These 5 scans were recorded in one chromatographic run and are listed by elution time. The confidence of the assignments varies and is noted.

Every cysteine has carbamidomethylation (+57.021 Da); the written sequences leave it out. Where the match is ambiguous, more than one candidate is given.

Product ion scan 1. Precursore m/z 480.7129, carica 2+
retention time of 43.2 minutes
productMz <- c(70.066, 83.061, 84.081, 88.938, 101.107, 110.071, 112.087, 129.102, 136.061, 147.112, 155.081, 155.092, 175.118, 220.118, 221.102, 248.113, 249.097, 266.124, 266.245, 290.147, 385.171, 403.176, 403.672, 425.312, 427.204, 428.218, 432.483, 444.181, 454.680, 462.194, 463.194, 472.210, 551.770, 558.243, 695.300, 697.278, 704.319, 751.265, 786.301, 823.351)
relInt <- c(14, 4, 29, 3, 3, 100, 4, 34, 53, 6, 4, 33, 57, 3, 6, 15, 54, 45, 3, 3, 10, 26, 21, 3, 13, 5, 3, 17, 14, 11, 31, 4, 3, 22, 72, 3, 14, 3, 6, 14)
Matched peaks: 110.071 is immonium H; 695.300 is y5; 175.118 is y1; 249.097 is b2-NH3; 266.124 is b2; 403.176 is b3; 558.243 is y4; 403.672 is y6-NH3 2+; 248.113 is b2-H2O; 823.351 is y6; 427.204 is y3; 385.171 is b3-H2O; 786.301 is b6; 112.087 is immonium R-NH3; 472.210 is precursor-NH3 2+; 290.147 is y2
Peptide: HQHMHDR [99%]
PTMs: none; Explained intensity: 61%; Measured neutral mass: 959.411 Da; Order not shown by the fragments: none

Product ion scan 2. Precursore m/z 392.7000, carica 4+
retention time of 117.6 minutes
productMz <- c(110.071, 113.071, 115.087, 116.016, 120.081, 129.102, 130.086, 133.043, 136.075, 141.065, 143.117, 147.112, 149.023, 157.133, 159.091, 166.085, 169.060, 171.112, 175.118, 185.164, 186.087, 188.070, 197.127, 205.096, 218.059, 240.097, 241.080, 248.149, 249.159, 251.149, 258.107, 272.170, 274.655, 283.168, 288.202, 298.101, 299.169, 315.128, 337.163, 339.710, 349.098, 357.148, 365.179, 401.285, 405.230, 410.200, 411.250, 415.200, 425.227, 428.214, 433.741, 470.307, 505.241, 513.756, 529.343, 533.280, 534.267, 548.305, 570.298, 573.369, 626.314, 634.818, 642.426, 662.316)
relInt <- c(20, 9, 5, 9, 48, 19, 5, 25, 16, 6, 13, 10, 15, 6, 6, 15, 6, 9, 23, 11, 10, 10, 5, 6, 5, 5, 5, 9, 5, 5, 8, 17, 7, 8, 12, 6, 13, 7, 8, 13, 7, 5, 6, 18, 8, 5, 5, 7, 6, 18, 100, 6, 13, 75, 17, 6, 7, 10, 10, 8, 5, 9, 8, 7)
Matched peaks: 433.741 is y7 2+; 513.756 is y8 2+; 133.043 is immonium C(cam); 175.118 is y1; 110.071 is immonium H; 272.170 is y2; 143.117 is a2; 505.241 is y8-NH3 2+; 339.710 is y5 2+; 570.298 is y9 2+; 548.305 is y4-NH3; 171.112 is b2; 634.818 is y10 2+; 283.168 is y4 2+; 405.230 is y6 2+; 349.098 is int. CGM; 274.655 is y4-NH3 2+; 425.227 is y7-NH3 2+; 218.059 is int. CG; 251.149 is int. LH
Peptide: LGQ[Deamidated]ELCGMLHRPR [70%]; alternatively LGQELCGMLHRPR at M+1 [30%]
The 1 Da shift has two readings: isotope or deamidation.
Measured neutral mass: 1566.771 Da

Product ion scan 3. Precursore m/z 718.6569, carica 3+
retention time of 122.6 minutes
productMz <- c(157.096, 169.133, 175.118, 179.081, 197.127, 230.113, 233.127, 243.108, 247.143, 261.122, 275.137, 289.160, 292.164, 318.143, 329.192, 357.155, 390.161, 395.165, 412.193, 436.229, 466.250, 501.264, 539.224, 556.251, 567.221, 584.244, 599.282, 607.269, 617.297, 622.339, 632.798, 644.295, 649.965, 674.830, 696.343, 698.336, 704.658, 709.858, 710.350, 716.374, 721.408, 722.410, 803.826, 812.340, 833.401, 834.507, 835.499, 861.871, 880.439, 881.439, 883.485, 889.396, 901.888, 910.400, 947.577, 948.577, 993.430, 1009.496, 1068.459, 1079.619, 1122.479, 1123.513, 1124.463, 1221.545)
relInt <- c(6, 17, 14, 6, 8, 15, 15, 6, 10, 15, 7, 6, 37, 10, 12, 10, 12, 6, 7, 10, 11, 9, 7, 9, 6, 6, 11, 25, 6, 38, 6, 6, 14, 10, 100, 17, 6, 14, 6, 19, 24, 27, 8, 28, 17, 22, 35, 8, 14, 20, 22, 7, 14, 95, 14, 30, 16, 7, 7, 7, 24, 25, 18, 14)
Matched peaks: 696.343 is y5; 910.400 is y14 2+; 812.340 is y12 2+; 607.269 is y14 3+; 1122.479 is y8; 833.401 is y6; 993.430 is y7; 901.888 is y14-NH3 2+; 1221.545 is y9; 175.118 is y1; 649.965 is y15 3+; 436.229 is y3; 318.143 is b2-NH3; 357.155 is int. PVC; 803.826 is y12-NH3 2+; 861.871 is y13 2+; 289.160 is y2; 179.081 is a1
Peptide: [Carbamyl]-YKPVCNQVECHPYFNR [99%]
PTMs: carbamylation on the N-terminus; Explained intensity: 39%; Measured neutral mass: 2152.949 Da; Order not shown by the fragments: C5-Q7, P12-Y13

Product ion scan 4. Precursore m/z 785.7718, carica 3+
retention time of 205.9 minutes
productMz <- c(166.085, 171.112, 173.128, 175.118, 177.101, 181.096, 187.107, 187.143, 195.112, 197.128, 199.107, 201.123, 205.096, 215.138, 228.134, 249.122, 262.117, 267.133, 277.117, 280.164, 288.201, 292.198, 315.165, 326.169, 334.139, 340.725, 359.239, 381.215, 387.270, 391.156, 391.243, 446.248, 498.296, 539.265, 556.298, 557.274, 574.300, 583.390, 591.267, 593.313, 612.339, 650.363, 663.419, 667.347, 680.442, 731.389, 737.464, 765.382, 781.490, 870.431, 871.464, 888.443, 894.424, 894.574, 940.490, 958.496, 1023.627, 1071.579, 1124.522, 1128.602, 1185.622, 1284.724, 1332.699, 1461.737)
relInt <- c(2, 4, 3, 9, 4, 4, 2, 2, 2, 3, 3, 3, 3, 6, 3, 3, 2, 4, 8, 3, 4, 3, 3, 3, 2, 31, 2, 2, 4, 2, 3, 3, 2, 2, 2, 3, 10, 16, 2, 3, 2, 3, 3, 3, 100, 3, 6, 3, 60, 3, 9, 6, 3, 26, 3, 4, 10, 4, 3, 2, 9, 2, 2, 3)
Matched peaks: 680.442 is y6; 781.490 is y7; 340.725 is y6 2+; 894.574 is y8; 583.390 is y5; 574.300 is b5; 1023.627 is y9; 1185.622 is b12; 871.464 is b8; 175.118 is y1; 277.117 is int. FE; 215.138 is int. IT; 1071.579 is b10; 288.201 is y2; 171.112 is int. LG; 958.496 is b9; 177.101 is int. GF-CO; 387.270 is y3; 181.096 is int. PT-H2O; 199.107 is int. PT; 173.128 is int. TV-CO; 228.134 is int. VQ; 197.128 is int. PV; 593.313 is b12 2+; 292.198 is y5 2+; 557.274 is b5-NH3; 1461.737 is b14; 249.122 is int. FE-CO; 205.096 is int. GF; 663.419 is y6-NH3; 315.165 is int. SVQ; 940.490 is b9-H2O; 201.123 is int. TV; 391.243 is y7 2+; 1284.724 is y12; 391.156 is int. GGFE; 187.107 is int. SV; 1128.602 is b11; 262.117 is int. GGF; 334.139 is int. GFE; 1332.699 is b13; 187.143 is int. IT-CO; 195.112 is int. PP
Peptide: KMSVQPTVSLGGFEITPPVVLR [99%]
PTMs: none; Explained intensity: 86%; Measured neutral mass: 2354.294 Da; Order not shown by the fragments: K1-Q5, P6-V8, P18-V19

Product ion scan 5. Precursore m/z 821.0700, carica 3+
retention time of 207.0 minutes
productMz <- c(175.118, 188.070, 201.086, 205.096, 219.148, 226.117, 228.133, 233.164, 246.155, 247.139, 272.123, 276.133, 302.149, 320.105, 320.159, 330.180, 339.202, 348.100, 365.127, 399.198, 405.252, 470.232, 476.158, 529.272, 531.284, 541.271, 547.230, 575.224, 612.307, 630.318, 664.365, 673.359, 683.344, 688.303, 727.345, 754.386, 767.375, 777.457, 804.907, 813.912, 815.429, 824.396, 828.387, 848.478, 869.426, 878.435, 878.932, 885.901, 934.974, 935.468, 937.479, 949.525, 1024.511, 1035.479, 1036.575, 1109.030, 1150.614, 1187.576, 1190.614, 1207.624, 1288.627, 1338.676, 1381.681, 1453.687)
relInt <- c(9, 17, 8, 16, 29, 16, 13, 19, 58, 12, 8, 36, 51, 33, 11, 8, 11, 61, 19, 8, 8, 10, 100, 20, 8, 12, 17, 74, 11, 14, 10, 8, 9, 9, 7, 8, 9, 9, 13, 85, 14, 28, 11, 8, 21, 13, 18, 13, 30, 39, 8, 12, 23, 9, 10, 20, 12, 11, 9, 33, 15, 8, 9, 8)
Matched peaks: 476.158 is b4-NH3; 813.912 is y15 2+; 575.224 is b5-NH3; 246.155 is y2; 935.468 is y17 2+ isotope; 276.133 is int. FQ; 934.974 is y17 2+; 824.396 is y8; 1024.511 is y10; 869.426 is y16-H2O 2+; 529.272 is y5; 365.127 is b3; 878.932 is y16 2+ isotope; 205.096 is int. GF; 226.117 is int. PQ; 1288.627 is y12; 630.318 is y6; 804.907 is y15-H2O 2+; 878.435 is y16 2+; 228.133 is int. QV; 612.307 is y6-H2O; 1187.576 is y11; 339.202 is int. PQL; 688.303 is b6-NH3; 175.118 is y1; 767.375 is y7; 937.479 is y9
Peptide: CGFQVLEPQLTYSIGHTPADAR at M+1 [90%]
PTMs: only the fixed ones; Explained intensity: 57%; Measured neutral mass: 2460.188 Da (M+1 peak); Order not shown by the fragments: C1-F3, Q4-V5, P8-L10, P18-D20

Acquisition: organism=Homo sapiens. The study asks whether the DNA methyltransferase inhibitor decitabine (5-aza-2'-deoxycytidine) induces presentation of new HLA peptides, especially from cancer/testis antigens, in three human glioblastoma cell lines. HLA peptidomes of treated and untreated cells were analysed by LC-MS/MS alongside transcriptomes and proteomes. Sample details: material: glioblastoma cell line cells. Fragmented using HCD.